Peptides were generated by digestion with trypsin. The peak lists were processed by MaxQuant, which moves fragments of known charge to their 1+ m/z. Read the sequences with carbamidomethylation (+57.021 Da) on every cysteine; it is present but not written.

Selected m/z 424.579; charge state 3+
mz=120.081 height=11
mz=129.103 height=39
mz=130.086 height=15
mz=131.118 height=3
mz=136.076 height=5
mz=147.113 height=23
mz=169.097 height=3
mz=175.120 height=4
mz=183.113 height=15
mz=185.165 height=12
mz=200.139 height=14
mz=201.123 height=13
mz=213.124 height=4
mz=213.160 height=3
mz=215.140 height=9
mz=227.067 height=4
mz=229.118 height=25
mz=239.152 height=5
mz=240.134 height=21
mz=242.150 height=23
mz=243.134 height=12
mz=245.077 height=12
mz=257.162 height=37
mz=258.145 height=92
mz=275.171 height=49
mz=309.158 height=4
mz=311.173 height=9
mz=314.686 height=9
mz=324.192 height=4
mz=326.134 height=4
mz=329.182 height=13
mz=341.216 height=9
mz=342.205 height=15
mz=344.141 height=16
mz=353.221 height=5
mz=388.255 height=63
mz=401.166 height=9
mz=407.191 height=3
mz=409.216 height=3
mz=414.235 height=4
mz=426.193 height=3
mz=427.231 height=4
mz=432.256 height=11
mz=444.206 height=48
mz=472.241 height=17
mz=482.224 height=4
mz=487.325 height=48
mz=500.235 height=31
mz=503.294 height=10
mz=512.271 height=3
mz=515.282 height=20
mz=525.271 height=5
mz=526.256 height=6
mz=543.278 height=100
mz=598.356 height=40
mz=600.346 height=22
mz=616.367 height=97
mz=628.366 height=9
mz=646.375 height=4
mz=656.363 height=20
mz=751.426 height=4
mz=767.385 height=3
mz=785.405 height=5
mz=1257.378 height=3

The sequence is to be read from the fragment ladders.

The precursor, m/z 424.579 with charge state 3+, has neutral mass 1270.715 Da.

The y series goes from the C-terminus, and its starting value is water plus a proton (19.018):
y1 147.113: +128.095 = K
y2 275.171: +128.058 = Q
y3 388.255: +113.084 = L/I
y4 487.325: +99.070 = V
y5 616.367: +129.042 = E
What is left from the last y ion to MH+: 655.36 = residues left unassigned

b series from the N-terminal end, starting value H+ (1.007):
b2 200.139: +199.132 = a gap that may be A + K (this step gives no order)
b3 329.182: +129.043 = E
b4 444.206: +115.024 = D
b5 543.278: +99.072 = V
b6 656.363: +113.085 = L/I
b7 785.405: +129.042 = E

Combined: {199.132}EDVLEVLQK. These steps give only the mass of each gap. L = Leu or Ile.

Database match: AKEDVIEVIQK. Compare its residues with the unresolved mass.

AK weighs 199.132, for the gap of 199.132.
Its calculated mass is 1270.713 Da, and the precursor gives 1270.715.

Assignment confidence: 99%
Annotated peaks:
129.103 → y1-H2O+
130.086 → y1-NH3+
147.113 → y1+
183.113 → b2-NH3+
185.165 → VI-CO internal
200.139 → b2+
201.123 → EV-CO internal
213.160 → VI internal
215.140 → IE-CO internal
227.067 → ED-H2O internal
229.118 → EV internal
242.150 → IQ internal
243.134 → IE internal
245.077 → ED internal
257.162 → y2-H2O+
258.145 → y2-NH3+
275.171 → y2+
311.173 → b3-H2O+
324.192 → VIE-H2O internal
329.182 → b3+
341.216 → VIQ internal
342.205 → VIE internal
388.255 → y3+
444.206 → b4+
472.241 → KEDV internal
487.325 → y4+
515.282 → a5+
525.271 → b5-H2O+
526.256 → b5-NH3+
543.278 → b5+
598.356 → y5-H2O+
616.367 → y5+
628.366 → a6+
656.363 → b6+
785.405 → b7+